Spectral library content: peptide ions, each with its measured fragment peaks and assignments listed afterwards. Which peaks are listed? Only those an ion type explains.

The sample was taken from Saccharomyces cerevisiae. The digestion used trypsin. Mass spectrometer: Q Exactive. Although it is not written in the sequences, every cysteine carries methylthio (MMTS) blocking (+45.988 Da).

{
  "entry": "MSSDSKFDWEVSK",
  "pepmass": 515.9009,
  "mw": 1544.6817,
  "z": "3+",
  "peak_list": {"120.080": [562, "immonium F"], "129.102": [999, "y1-18"], "130.085": [308, "y1-17"], "147.112": [421, "y1"], "159.091": [58, "immonium W"], "191.084": [274, "a2"], "216.133": [284, "y2-18"], "219.079": [61, "b2"], "234.143": [593, "y2"], "333.212": [185, "y3"], "462.247": [61, "y4"], "563.279": [63, "y9(2+)"], "648.334": [215, "y5"], "707.832": [80, "y12(2+)"], "763.354": [112, "y6"], "766.301": [202, "b7-17"], "910.432": [368, "y7"], "1125.550": [82, "y9"]}
}
Confidence: 0.99

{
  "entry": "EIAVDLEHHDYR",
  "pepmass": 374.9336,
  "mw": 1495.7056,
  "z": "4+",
  "peak_list": {"110.071": [705, "immonium H"], "136.075": [795, "immonium Y"], "175.118": [648, "y1"], "215.138": [340, "a2"], "338.181": [999, "y2"], "364.165": [173, "y5(2+)"], "453.210": [77, "y3"], "454.228": [379, "b8(2+)"], "485.227": [72, "y7(2+)"], "542.740": [307, "y8(2+)"], "590.263": [418, "y4"], "727.328": [173, "y5"]}
}
Confidence: 0.99